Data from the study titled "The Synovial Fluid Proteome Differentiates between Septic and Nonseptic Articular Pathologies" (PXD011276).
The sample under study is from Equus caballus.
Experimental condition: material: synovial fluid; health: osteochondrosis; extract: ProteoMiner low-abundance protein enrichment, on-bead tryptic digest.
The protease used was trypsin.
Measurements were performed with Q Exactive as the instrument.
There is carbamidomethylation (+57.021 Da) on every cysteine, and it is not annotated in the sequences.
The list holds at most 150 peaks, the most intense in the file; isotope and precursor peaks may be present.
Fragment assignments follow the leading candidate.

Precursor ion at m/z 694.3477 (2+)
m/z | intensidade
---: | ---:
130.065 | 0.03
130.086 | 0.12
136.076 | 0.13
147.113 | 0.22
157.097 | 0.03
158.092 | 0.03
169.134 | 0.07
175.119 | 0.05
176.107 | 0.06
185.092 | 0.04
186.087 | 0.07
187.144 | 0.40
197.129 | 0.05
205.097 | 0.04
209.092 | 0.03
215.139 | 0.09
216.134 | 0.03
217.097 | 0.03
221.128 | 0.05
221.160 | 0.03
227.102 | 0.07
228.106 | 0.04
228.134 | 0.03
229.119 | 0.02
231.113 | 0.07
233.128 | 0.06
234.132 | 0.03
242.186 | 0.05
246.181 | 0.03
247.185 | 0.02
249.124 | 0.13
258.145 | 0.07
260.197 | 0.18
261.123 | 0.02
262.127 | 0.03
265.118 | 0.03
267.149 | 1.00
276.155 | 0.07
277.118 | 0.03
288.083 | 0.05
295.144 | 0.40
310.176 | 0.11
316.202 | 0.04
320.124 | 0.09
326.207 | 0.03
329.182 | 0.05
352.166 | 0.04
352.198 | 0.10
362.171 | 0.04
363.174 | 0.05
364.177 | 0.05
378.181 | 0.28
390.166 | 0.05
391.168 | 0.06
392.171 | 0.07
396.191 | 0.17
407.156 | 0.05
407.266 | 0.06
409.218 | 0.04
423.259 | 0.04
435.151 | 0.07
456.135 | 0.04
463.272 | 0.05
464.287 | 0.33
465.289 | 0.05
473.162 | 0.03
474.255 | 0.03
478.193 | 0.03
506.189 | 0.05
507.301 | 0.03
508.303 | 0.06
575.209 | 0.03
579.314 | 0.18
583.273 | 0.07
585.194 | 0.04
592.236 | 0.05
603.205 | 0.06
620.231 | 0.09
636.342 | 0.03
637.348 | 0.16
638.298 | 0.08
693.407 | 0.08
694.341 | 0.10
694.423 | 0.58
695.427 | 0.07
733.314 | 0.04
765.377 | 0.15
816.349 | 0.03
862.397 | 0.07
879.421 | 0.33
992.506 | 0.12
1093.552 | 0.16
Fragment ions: 147.11 is y1, 260.20 is y2, 407.27 is y3, 464.29 is y4, 579.31 is y5, 765.38 is y7, 879.42 is y8, 992.51 is y9, 1093.55 is y10, 295.14 is b2, 396.19 is b3, 130.09 is y1-NH3, 242.19 is y2-H2O, 862.40 is y8-NH3, 378.18 is b3-H2O, 267.15 is a2, 158.09 is int. NA-CO, 186.09 is int. NA, 187.14 is int. TI-CO, 197.13 is int. TI-H2O, 205.10 is int. GF, 215.14 is int. TI, 221.13 is int. FT-CO, 228.13 is int. IN, 231.11 is int. FT-H2O, 249.12 is int. FT, 288.08 is int. DDG, 320.12 is int. DGF, 329.18 is int. TIN, 435.15 is int. DDGF, 465.29 is y4 isotope
First choice: FFTINADDGFIK
Assignment confidence: 0.99
Modifications: none
Precursor error: -0.8 ppm
Share of listed intensity explained: 58%
Backbone bonds with an ion: 9 of 11
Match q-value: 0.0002
Protein's organism: Equus caballus
Residues whose order the peaks leave open: A6-D7